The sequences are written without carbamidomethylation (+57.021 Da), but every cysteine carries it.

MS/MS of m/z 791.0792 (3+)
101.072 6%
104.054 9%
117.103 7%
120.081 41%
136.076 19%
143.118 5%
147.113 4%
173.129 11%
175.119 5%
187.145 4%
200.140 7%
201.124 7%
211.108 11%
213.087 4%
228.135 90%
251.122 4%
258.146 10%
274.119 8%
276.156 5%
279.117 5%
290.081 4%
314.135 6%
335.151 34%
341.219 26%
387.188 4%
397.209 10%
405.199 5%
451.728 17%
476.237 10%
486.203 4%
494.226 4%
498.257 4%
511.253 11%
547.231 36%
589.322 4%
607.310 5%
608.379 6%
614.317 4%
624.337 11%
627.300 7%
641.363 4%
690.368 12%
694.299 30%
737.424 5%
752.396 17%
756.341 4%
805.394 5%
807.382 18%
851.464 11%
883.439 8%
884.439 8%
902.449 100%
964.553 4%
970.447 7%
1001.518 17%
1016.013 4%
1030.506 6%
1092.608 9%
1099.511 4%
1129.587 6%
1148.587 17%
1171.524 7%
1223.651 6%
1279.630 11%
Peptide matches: {"VQIPGLENLQMFVPDTLAEEK": "99%"}
Modifications: none
Calculated monoisotopic mass: 2370.2141 Da
Matched intensity: 66%
Protein: Mitogen-activated protein kinase kinase kinase 4 (MAP3K4, Q9Y6R4)
Location: 853-873
Neutral mass: 2370.216 Da
Matched peaks: 147.113 (y1+), 276.156 (y2+), 405.199 (y3+), 476.237 (y4+), 589.322 (y5+), 690.368 (y6+), 805.394 (y7+), 902.449 (y8+), 451.728 (y8++), 1001.518 (y9+), 1148.587 (y10+), 1279.630 (y11+), 1016.013 (y18++), 228.135 (b2+), 341.219 (b3+), 608.379 (b6+), 737.424 (b7+), 851.464 (b8+), 964.553 (b9+), 1092.608 (b10+), 1223.651 (b11+), 258.146 (y2-H2O+), 387.188 (y3-H2O+), 884.439 (y8-H2O+), 211.108 (b2-NH3+), 200.140 (a2+), 213.087 (internal PD), 251.122 (internal MF-CO), 279.117 (internal MF), 314.135 (internal PDT), 397.209 (internal PGLE), 498.257 (internal PDTLA), 511.253 (internal PGLEN), 624.337 (internal PGLENL), 627.300 (internal PDTLAE), 101.072 (immonium Q), 104.054 (immonium M), 120.081 (immonium F)

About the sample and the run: organism=Homo sapiens. The protein sample was treated with trypsin for digestion. Fragmentation method: HCD.